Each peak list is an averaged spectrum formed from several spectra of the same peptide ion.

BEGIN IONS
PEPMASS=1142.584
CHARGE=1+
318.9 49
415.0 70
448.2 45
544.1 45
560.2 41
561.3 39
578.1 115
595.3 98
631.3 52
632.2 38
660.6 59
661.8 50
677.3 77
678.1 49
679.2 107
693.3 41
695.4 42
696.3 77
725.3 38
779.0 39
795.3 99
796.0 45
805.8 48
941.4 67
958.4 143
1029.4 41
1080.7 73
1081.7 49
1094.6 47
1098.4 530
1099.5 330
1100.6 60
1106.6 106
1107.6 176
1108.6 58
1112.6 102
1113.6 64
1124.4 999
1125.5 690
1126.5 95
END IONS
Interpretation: LAYVTFESGR, 0.99
Mods: none | Formula: C52H79N13O16 | Calculated monoisotopic mass: 1141.5768 Da | Share of listed intensity explained: 33% | Protein match: Tol-Pal system protein TolB (tolB, P0A855) | Protein's organism: Escherichia coli | Order not fixed by the main ion series: L1-A2, V4-T5, F6-R10
Matched peaks:
m/z 1124.4: precursor-H2O
m/z 958.4: y8
m/z 578.1: y5-NH3
m/z 679.2: y6-NH3
m/z 795.3: y7
m/z 595.3: y5
m/z 677.3: b6-H2O

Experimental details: The sample analysed here came from Escherichia coli. MS/MS fragmentation: CID. Fragment masses are of low resolution, good to about 0.5 m/z.